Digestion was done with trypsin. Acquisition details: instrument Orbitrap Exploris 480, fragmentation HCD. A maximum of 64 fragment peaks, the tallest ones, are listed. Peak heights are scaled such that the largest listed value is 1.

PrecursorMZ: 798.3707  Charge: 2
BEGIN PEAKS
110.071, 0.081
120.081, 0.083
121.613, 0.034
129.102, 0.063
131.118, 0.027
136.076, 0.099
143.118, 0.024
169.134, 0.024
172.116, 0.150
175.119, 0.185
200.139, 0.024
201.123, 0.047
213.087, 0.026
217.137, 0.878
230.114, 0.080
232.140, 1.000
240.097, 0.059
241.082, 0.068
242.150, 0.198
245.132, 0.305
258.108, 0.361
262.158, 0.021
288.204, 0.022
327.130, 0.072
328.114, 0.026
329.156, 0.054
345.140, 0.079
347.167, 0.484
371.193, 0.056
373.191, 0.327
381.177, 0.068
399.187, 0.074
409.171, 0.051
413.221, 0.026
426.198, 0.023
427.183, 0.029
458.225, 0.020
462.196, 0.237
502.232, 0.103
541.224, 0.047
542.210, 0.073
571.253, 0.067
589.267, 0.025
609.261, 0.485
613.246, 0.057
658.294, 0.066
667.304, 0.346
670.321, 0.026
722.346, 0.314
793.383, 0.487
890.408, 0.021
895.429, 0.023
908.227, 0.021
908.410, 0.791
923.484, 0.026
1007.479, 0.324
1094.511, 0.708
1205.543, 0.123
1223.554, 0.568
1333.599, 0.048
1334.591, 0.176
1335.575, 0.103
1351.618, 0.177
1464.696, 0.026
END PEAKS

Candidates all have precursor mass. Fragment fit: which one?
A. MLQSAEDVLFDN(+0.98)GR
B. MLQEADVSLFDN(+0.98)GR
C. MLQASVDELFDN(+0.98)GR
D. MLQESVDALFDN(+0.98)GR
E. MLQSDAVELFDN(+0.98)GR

D; MLQESVDALFDN(+0.98)GR.

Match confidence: 0.99
Peaks accounted for: 175.119 y1, 232.140 y2, 347.167 y3, 462.196 y4, 609.261 y5, 722.346 y6, 793.383 y7, 908.410 y8, 1007.479 y9, 1094.511 y10, 1223.554 y11, 1351.618 y12, 1464.696 y13, 245.132 b2, 373.191 b3, 502.232 b4, 589.267 b5, 329.156 y3-H2O, 890.408 y8-H2O, 1205.543 y11-H2O, 1333.599 y12-H2O, 1334.591 y12-NH3, 667.304 y12-H2O 2+, 571.253 b5-H2O, 670.321 b6-H2O, 217.137 a2, 230.114 int(QE-CO), 240.097 int(QE-H2O), 242.150 int(LQ), 258.108 int(QE), 327.130 int(QES-H2O), 345.140 int(QES), 371.193 int(LQE), 458.225 int(LQES), 120.081 imm(F)